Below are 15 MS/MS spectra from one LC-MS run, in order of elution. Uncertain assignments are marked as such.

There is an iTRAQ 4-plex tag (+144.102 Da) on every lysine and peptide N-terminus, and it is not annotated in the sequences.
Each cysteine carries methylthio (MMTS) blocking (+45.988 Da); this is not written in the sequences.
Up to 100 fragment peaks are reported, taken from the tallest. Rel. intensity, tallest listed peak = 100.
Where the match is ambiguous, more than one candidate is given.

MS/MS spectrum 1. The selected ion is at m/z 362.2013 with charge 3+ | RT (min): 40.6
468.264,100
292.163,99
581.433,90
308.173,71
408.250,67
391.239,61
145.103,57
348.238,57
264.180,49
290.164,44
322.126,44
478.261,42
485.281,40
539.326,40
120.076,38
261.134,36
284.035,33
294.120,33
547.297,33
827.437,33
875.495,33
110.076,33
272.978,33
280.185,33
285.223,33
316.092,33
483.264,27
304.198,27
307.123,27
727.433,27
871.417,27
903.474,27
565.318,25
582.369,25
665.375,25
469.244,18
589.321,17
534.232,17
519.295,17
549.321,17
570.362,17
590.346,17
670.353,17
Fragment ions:
  264.180 a1
  348.238 y2
  391.239 b2
  519.295 b3
  590.346 b4
Interpretation: FVQAM[Oxidation]GK, good, 90%
Monoisotopic mass: 1083.5990 Da

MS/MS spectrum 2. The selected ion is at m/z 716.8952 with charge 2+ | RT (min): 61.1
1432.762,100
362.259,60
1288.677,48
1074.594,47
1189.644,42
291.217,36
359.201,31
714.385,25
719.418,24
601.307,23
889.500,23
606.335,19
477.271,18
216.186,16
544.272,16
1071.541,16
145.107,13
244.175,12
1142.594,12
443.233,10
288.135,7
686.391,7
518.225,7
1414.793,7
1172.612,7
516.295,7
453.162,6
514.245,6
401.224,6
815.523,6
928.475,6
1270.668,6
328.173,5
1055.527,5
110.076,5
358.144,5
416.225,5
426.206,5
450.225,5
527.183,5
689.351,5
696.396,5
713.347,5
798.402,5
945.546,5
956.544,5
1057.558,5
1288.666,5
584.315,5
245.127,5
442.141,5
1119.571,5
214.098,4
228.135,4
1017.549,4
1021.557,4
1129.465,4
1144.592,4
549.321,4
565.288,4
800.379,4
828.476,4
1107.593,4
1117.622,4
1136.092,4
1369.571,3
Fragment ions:
  216.186 a1
  244.175 b1
  291.217 y1
  416.225 y6-NH3²⁺
  606.335 y4
  714.385 b6
  719.418 y5
  1142.594 b10
  1172.612 y10-NH3
  1189.644 y10
Interpretation: VVQGGELSNNK, good, 90%
Monoisotopic mass: 1431.7925 Da | From protein: Pyruvate kinase (A4H96_15280, A0A179B7X9) | Protein positions: 145-155 | Organism: Acidithiobacillus ferrooxidans

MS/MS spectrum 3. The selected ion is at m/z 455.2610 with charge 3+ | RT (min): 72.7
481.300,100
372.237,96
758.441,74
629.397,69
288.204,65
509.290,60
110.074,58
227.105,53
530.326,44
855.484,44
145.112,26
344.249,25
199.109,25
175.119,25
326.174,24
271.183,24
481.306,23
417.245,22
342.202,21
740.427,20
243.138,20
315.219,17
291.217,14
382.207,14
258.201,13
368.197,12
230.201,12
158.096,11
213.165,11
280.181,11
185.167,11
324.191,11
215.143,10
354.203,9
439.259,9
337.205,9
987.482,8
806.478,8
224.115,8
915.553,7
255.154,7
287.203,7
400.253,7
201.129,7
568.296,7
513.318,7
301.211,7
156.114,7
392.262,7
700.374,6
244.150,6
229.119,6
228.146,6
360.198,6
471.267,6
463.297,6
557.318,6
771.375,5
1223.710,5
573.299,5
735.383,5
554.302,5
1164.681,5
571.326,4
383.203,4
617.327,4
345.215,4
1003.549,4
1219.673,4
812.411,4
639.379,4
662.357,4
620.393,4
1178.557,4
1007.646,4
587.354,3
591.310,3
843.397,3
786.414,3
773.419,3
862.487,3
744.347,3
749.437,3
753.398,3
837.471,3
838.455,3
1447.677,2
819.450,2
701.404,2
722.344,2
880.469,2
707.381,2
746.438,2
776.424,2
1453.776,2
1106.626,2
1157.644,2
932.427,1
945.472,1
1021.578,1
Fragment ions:
  110.074 immonium H
  175.119 y1
  229.119 int EV
  230.201 a1
  255.154 b4²⁺
  288.204 y2
  315.219 b2
  324.191 int EVL-H2O
  342.202 int EVL
  368.197 b6²⁺
  372.237 b3
  417.245 y3
  481.300 a4
  509.290 b4
  530.326 y4
  568.296 int PEVLE
  629.397 y5
  735.383 b6
  740.427 y6-H2O
  758.441 y6
  837.471 y7-H2O
  838.455 y7-NH3
  855.484 y7
Interpretation: LGGHPEVLEIR, firm, 99%
Monoisotopic mass: 1362.7741 Da | From protein: Acetylornithine aminotransferase (argD, A0A2W1K789) | Protein positions: 314-324 | Organism: Acidithiobacillus ferrooxidans

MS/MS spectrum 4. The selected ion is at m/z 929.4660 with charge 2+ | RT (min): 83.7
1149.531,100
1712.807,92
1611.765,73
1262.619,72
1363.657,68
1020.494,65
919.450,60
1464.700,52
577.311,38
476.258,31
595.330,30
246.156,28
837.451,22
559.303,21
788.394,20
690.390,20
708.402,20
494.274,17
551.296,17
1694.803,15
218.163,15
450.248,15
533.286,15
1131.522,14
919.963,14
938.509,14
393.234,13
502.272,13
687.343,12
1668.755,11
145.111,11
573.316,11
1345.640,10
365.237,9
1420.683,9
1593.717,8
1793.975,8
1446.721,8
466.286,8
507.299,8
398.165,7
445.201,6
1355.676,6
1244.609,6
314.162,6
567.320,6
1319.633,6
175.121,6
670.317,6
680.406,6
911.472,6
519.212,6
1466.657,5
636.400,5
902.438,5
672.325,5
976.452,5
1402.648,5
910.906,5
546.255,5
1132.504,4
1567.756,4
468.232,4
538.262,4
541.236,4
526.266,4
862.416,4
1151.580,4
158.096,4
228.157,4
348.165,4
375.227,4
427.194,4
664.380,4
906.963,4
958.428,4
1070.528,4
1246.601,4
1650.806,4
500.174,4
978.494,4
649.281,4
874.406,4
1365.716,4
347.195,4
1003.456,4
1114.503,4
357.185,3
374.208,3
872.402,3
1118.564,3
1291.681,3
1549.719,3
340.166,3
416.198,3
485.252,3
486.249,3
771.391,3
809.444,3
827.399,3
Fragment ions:
  145.111 intact tag
  175.121 y1
  218.163 a1
  246.156 b1
  357.185 y3-NH3
  365.237 a2
  374.208 y3
  466.286 a3
  476.258 b3-H2O
  485.252 y4-NH3
  494.274 b3
  502.272 y4
  573.316 y5
  577.311 b4-H2O
  595.330 b4
  670.317 y6-NH3
  680.406 a5
  687.343 y6
  690.390 b5-H2O
  708.402 b5
  788.394 y7
  837.451 b6
  919.450 y8
  919.963 precursor-H2O²⁺
  938.509 b7
  1003.456 y9-NH3
  1020.494 y9
  1131.522 y10-H2O
  1132.504 y10-NH3
  1149.531 y10
  1244.609 y11-H2O
  1262.619 y11
  1345.640 y12-H2O
  1355.676 b11
  1363.657 y12
  1446.721 y13-H2O
  1464.700 y13
  1611.765 b13
Interpretation: TFTTLETMTNAQQAR at M+1, good, 90%
Monoisotopic mass: 1855.9220 Da

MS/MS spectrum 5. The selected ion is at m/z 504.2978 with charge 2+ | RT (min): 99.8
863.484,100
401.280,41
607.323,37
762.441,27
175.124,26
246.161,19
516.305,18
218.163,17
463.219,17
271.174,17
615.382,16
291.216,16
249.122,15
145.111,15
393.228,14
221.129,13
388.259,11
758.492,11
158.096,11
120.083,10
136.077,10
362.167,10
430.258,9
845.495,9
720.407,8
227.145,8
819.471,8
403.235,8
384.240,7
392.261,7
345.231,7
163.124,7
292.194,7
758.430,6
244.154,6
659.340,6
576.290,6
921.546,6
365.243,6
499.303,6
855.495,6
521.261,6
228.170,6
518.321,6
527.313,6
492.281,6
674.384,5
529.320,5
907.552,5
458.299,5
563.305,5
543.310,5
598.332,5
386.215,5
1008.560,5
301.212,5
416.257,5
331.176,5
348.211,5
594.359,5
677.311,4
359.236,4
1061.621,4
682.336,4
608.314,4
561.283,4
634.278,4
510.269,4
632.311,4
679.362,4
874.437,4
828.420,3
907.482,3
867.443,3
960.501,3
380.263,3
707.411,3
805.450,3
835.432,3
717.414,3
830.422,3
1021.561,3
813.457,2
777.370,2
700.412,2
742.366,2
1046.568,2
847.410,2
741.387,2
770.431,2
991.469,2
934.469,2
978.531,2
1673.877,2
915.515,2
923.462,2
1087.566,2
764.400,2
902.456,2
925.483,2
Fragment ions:
  120.083 immonium F
  218.163 a1
  246.161 b1
  271.174 y2-NH3
  393.228 b2
  401.280 y3
  516.305 y4
  607.323 b4
  615.382 y5
  720.407 b5
  762.441 y6
Interpretation: TFVDLLR, firm, 98%
Monoisotopic mass: 1006.5933 Da | From protein: Probable nicotinate-nucleotide pyrophosphorylase [carboxylating] (nadC, A0A2W1K0B0) | Protein positions: 114-120 | Organism: Acidithiobacillus ferrooxidans

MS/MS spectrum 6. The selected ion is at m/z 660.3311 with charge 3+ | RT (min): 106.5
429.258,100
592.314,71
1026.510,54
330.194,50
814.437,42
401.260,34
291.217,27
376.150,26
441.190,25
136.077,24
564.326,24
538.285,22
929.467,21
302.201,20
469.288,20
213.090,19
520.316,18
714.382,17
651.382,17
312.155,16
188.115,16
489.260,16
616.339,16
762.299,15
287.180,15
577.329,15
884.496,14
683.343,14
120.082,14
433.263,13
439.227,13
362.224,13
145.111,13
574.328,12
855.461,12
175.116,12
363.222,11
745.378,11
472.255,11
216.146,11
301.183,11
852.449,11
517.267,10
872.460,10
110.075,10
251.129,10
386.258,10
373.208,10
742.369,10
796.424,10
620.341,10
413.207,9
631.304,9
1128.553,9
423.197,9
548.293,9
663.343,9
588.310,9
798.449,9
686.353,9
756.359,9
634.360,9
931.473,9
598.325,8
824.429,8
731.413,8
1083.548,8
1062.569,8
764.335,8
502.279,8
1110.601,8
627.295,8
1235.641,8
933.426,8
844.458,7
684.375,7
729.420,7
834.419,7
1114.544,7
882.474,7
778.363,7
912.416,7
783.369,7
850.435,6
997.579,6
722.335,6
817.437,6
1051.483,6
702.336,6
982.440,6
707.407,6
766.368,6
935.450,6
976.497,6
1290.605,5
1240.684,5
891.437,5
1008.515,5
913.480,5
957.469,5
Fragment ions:
  136.077 immonium Y
  175.116 y1
  330.194 b2
  376.150 int PDY
  401.260 a3
  429.258 b3
  439.227 y3
  538.285 y4
  564.326 a4
  592.314 b4
  634.360 y5-NH3
  651.382 y5
  796.424 y6-H2O
  814.437 y6
  834.419 b6-H2O
  852.449 b6
  929.467 y7
  935.450 b7-H2O
  1008.515 y8-H2O
  1026.510 y8
  1290.605 y10
Interpretation: GQVYPYTPDYLVTYR, firm, 99%
Monoisotopic mass: 1977.9958 Da | From protein: Heteromeric transposase endonuclease subunit TnsA (DN052_08905, A0A2W1KMN0) | Protein positions: 73-87 | Organism: Acidithiobacillus ferrooxidans

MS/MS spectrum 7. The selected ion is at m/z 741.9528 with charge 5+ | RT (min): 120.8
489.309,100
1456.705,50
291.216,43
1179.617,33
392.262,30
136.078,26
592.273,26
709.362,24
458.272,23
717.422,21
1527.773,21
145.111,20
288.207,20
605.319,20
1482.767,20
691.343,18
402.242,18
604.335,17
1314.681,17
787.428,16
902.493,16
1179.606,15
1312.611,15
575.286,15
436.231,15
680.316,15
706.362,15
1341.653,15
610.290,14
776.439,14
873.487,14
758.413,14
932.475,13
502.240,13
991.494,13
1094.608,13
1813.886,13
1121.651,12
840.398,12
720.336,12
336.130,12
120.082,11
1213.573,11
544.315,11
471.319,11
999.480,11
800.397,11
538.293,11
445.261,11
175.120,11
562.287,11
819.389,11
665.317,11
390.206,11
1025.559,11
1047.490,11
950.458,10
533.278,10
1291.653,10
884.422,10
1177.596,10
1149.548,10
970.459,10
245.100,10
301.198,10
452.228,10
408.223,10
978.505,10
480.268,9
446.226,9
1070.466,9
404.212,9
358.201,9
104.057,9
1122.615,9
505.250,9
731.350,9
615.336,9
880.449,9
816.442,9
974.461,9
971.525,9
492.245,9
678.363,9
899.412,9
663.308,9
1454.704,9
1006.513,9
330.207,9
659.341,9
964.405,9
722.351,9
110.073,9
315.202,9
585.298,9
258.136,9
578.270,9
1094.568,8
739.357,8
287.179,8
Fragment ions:
  120.082 immonium F
  136.078 immonium Y
  291.216 y1
  392.262 y2
  458.272 b3
  480.268 b7²⁺
  489.309 y3
  544.315 int VDGK
  575.286 y9²⁺
  604.335 y4
  717.422 y5
  899.412 b15-NH3²⁺
  1094.608 a8
  1122.615 b8
  1179.617 b9
  1456.705 b11
  1527.773 b12
Interpretation: VVDGKDGYGYNAATDEYGDMFEM[Oxidation]GVIDPTK, tentative, 60%; alternatively VVDGKDGYGYNAATDEYGDM[Oxidation]FEMGVIDPTK, speculative, 30%
The fragments leave the site open.
From protein: Chaperonin GroEL (groEL, B5EN19) | Protein positions: 469-498 | Organism: Acidithiobacillus ferrooxidans

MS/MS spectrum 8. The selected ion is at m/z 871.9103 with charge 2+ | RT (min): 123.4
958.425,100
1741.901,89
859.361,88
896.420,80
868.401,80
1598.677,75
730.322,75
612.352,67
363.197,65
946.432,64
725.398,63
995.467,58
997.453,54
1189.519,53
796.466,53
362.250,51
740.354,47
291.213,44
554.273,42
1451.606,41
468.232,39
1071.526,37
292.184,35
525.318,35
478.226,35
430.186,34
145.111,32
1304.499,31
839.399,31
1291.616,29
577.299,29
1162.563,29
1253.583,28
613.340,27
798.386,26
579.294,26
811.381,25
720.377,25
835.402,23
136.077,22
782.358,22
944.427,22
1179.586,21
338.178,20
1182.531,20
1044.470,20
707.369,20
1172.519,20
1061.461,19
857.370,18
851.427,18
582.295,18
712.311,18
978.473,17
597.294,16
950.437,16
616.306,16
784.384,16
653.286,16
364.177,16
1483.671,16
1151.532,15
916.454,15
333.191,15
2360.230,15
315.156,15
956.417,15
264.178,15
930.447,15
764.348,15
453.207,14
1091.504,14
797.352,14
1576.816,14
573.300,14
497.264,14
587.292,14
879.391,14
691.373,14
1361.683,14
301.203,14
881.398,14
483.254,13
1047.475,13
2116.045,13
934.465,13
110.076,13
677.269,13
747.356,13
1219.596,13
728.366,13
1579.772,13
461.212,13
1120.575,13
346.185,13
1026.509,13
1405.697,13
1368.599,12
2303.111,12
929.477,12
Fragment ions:
  136.077 immonium Y
  264.178 a1
  338.178 y2
  554.273 b3
  782.358 y7-NH3
  797.352 b5
  944.427 b6
  946.432 y8
  1061.461 y9
  1091.504 b7
  1172.519 y10-NH3
  1189.519 y10
  1451.606 y12
Interpretation: FFDQDFFAGGEYR, good, 90%
Monoisotopic mass: 1741.7858 Da | From protein: DNA gyrase subunit B (gyrB, A0A2W1KF35) | Protein positions: 672-684 | Organism: Acidithiobacillus ferrooxidans
Probable co-eluting peptide: AHDFDEVILVDAKNFDDAGQEGAYVDSTR [z=4] - y3 363.197, b3 468.232, b5 730.322, y6 740.354, b6 859.361, y9 997.453, y11 1182.531, y13 1368.599

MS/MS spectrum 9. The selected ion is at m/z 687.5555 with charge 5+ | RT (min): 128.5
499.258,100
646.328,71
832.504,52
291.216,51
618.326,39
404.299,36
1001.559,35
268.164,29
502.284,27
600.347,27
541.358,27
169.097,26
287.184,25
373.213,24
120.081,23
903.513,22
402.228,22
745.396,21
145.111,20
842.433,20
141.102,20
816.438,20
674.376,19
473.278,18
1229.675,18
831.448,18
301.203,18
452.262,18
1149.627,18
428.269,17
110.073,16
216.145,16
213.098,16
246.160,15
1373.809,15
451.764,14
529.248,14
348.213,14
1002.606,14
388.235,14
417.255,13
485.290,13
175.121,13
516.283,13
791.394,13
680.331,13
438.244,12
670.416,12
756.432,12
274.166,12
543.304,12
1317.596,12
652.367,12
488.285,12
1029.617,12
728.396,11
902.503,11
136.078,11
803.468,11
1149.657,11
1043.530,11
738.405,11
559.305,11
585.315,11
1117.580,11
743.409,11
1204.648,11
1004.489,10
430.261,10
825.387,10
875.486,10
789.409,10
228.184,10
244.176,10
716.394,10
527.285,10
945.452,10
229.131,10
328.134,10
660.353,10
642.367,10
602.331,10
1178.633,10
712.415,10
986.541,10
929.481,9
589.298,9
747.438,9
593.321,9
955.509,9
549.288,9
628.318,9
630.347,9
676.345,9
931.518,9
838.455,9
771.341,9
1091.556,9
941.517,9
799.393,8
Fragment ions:
  110.073 immonium H
  120.081 immonium F
  216.145 b1
  268.164 int VAP
  287.184 b2
  291.216 y1
  404.299 y2
  452.262 y6²⁺
  499.258 b4
  516.283 y7²⁺
  541.358 y3
  628.318 b5-H2O
  646.328 b5
  745.396 b6
  816.438 b7
  838.455 y11-H2O²⁺
  903.513 y6
  1178.633 y8
Interpretation: AAPDFVAPAVMPDNSINEKFQFSQHIK, good, 90%
Monoisotopic mass: 3432.7866 Da | From protein: Thioredoxin peroxidase (DN052_02080, A0A2W1KHJ0) | Protein positions: 8-34 | Organism: Acidithiobacillus ferrooxidans

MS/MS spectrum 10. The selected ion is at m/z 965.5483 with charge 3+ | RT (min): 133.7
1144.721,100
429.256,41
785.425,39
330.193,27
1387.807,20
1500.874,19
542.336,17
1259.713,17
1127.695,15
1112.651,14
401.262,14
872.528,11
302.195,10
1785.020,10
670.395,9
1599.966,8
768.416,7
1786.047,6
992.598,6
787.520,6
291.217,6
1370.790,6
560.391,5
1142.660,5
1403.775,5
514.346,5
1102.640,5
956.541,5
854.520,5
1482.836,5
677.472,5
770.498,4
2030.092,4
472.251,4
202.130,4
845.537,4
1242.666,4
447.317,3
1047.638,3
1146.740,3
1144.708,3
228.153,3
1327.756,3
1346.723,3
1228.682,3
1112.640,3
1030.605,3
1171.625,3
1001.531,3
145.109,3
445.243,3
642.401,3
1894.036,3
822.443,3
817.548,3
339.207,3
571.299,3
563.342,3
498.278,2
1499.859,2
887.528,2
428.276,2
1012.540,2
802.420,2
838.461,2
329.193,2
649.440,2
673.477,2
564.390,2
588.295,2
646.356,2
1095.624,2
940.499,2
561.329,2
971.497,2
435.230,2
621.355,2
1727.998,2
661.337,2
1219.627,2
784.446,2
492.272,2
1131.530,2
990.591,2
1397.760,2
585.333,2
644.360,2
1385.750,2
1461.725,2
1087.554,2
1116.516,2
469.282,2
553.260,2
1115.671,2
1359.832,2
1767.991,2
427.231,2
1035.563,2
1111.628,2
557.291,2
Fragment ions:
  145.109 intact tag
  291.217 y1
  447.317 y2
  560.391 y3
  621.355 y9-H2O²⁺
  677.472 b3
  817.548 a5
  845.537 b5
  887.528 y6
  992.598 b6
  1095.624 y8-NH3
  1112.651 y8
  1242.666 y9-NH3
  1259.713 y9
  1346.723 y10
  1385.750 y11-H2O
  1403.775 y11
  1499.859 y12-NH3
Interpretation: FKLPAFPTTSIGSFPQTPEIRK, good, 90%
Monoisotopic mass: 2893.6431 Da | From protein: 5-methyltetrahydropteroyltriglutamate--homocysteine methyltransferase (metE, B5ELU7) | Protein positions: 450-471 | Organism: Acidithiobacillus ferrooxidans

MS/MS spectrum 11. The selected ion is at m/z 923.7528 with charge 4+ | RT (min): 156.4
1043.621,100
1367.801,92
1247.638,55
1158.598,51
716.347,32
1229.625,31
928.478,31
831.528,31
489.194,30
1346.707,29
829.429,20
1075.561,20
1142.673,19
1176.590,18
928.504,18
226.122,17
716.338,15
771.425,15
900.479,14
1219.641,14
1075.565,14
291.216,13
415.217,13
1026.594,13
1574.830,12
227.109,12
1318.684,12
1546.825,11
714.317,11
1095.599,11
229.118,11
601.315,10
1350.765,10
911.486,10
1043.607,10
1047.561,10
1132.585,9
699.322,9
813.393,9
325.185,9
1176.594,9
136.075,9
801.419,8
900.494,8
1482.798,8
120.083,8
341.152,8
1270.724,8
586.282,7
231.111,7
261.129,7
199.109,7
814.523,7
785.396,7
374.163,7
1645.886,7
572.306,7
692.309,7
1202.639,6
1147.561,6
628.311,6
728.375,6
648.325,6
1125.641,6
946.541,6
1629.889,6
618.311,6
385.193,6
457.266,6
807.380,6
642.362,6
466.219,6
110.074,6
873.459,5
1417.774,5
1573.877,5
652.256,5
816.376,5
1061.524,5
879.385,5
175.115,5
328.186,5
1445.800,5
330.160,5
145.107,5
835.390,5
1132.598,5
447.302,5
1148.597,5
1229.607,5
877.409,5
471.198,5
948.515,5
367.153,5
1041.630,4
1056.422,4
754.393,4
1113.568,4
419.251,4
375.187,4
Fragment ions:
  120.083 immonium F
  136.075 immonium Y
  145.107 intact tag
  229.118 int DL
  291.216 y1
  325.185 int PQV
  328.186 int DLV
  415.217 b7²⁺
  489.194 int PEFD
  601.315 b5
  699.322 b6-NH3
  716.347 b6
  814.523 y6-NH3
  829.429 b7
  873.459 y30⁴⁺
  900.494 a8
  911.486 b8-NH3
  928.504 b8
  1026.594 y8-NH3
  1043.621 y8
  1075.565 b9
  1158.598 b10-H2O
  1176.594 b10
  1229.625 b11-H2O
  1247.638 b11
  1346.707 b12
  1350.765 y11-NH3
  1367.801 y11
  1445.800 b13
  1546.825 a14
  1574.830 b14
  1629.889 y13
Interpretation: GGRGEDLVFTAVVEVYPEFDPQVPDATVIRK, good, 90%
Monoisotopic mass: 3690.9501 Da | From protein: Trigger factor (tig, A0A179B7A1) | Protein positions: 104-134 | Organism: Acidithiobacillus ferrooxidans

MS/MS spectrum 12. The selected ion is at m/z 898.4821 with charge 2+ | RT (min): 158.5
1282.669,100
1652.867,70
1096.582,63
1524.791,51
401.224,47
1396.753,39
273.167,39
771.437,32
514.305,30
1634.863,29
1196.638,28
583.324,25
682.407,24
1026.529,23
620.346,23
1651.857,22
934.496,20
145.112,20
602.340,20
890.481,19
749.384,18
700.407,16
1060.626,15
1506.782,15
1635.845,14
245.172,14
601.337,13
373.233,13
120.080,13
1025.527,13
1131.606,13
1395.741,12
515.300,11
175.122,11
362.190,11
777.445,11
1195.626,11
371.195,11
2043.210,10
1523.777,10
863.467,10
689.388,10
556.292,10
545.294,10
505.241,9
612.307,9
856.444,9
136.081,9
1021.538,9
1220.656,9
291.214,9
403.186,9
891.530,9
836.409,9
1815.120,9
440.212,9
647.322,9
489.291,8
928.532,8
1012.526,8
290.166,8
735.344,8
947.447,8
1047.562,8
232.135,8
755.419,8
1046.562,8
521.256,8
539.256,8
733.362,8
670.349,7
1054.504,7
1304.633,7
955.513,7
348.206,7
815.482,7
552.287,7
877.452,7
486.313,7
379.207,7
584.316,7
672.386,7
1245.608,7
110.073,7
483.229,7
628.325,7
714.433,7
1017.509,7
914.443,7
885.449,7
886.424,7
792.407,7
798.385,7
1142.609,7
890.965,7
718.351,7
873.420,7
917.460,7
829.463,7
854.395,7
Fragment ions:
  120.080 immonium F
  175.122 y1
  232.135 y2
  245.172 a1
  273.167 b1
  373.233 a2
  379.207 y3
  401.224 b2
  486.313 a3
  514.305 b3
  583.324 b4-H2O
  584.316 b4-NH3
  601.337 b4
  620.346 y5
  682.407 b5-H2O
  689.388 y12-H2O²⁺
  700.407 b5
  749.384 y6
  771.437 b6
  917.460 b7-NH3
  934.496 b7
  1025.527 y8
  1096.582 y9
  1195.626 y10
  1282.669 y11
  1395.741 y12
  1506.782 y13-NH3
Interpretation: QQISVAYLEQLFGR, firm, 99%
Monoisotopic mass: 1794.9750 Da

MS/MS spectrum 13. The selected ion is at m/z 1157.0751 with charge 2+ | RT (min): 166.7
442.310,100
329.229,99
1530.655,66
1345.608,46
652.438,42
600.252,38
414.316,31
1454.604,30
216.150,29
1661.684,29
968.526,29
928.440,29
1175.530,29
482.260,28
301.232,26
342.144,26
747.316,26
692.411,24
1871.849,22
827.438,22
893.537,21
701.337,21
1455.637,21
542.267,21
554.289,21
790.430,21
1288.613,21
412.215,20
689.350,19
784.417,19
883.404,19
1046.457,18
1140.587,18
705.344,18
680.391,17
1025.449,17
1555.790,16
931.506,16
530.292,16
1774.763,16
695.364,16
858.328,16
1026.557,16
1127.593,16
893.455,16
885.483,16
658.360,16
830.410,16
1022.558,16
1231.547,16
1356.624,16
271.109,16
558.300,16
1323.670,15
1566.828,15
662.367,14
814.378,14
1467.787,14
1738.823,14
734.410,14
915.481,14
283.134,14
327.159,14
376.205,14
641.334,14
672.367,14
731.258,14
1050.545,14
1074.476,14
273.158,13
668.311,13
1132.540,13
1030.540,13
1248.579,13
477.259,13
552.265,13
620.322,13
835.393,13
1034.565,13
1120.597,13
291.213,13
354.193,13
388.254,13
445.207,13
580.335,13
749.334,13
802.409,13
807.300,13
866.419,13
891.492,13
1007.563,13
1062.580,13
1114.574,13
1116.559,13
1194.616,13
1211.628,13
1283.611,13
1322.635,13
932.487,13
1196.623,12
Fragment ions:
  216.150 b1
  271.109 y2
  301.232 a2
  329.229 b2
  342.144 y3
  414.316 a3
  442.310 b3
  858.328 y7-H2O
  1046.457 y9
  1345.608 y12
  1455.637 y13-H2O
  1530.655 y14
  1661.684 y15
  1774.763 y16
  1871.849 y17
Interpretation: ALLPLMGQGLEGLEFEEAHD, firm, 99%
Monoisotopic mass: 2312.1480 Da | From protein: tRNA 2-thiocytidine(32) synthetase TtcA (DN052_01325, A0A2W1K791) | Protein positions: 237-256 | Organism: Acidithiobacillus ferrooxidans

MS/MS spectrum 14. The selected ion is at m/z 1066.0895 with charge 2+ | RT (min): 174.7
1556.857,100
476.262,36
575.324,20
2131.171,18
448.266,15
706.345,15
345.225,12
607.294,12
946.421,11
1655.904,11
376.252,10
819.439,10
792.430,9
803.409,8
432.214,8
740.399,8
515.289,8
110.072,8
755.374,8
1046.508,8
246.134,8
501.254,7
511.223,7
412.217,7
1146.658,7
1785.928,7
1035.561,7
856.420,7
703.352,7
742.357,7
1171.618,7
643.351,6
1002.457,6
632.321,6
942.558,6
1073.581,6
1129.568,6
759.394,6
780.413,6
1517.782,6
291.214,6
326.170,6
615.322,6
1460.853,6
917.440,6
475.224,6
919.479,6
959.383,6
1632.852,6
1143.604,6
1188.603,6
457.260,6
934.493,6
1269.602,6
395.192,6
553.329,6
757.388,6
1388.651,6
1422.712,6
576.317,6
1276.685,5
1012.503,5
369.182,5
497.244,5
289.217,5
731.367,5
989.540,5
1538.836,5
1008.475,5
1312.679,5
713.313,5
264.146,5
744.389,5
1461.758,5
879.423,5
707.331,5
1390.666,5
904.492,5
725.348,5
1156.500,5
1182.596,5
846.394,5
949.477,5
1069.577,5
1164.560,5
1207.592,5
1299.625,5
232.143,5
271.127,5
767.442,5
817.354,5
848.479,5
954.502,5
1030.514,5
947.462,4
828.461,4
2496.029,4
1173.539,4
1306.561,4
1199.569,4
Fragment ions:
  232.143 b1
  345.225 b2
  448.266 a3
  476.262 b3
  575.324 b4
  828.461 y17²⁺
  1143.604 b10
  1146.658 y12
  1517.782 b14
  1538.836 y16-H2O
  1556.857 y16
  1655.904 y17
  2131.171 precursor
Interpretation: SLMVPALETGAVGFVIAGVR, good, 90%
Monoisotopic mass: 2130.1993 Da | From protein: Elongation factor 4 (lepA, B5EQB5) | Protein positions: 247-266 | Organism: Acidithiobacillus ferrooxidans

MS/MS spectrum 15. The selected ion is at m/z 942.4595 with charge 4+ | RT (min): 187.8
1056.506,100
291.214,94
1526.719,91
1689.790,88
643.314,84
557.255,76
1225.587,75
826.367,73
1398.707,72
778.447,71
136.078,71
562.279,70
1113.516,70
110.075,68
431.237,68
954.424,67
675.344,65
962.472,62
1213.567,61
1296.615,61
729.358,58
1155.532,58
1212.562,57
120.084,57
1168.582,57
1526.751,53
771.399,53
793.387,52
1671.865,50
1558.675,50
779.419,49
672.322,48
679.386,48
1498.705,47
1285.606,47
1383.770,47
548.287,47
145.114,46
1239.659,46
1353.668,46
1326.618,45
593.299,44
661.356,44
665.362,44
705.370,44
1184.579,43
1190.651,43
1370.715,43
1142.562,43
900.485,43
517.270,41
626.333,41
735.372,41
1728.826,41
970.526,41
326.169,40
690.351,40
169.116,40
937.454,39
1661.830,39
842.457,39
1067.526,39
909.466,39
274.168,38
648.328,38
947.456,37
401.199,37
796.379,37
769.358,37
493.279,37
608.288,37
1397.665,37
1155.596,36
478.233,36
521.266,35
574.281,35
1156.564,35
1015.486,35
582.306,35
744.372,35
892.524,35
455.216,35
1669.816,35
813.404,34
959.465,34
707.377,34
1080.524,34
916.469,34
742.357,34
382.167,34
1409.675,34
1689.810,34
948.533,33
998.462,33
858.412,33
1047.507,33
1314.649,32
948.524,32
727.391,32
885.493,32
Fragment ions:
  136.078 immonium Y
  548.287 b5
  643.314 b11²⁺
  769.358 y6
  826.367 y7
  954.424 y8
  962.472 b8
  1067.526 y9
  1156.564 b10
  1168.582 y10
  1225.587 y11
  1285.606 b11
  1296.615 y12
  1398.707 b12
  1409.675 y13
  1526.751 b13
  1689.810 b14
Interpretation: GAAGFWVEHGEIQYPVEEITIAGTLQGMFQGMR, good, 90%
Monoisotopic mass: 3765.8405 Da | From protein: Metalloprotease PmbA (DN052_04650, A0A2W1KSM5) | Protein positions: 389-421 | Organism: Acidithiobacillus ferrooxidans

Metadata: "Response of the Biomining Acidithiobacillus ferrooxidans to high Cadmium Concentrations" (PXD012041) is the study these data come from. This one is from Acidithiobacillus ferrooxidans ATCC 53993. Experimental condition: strain: ATCC 53993; material: cells; itraq mix: control (114), adapted to 100 mM CdSO4 (115), 60 min shock in 75 mM CdSO4 (116). Enzymatic digestion was performed using trypsin. Analysis was carried out on TripleTOF 5600.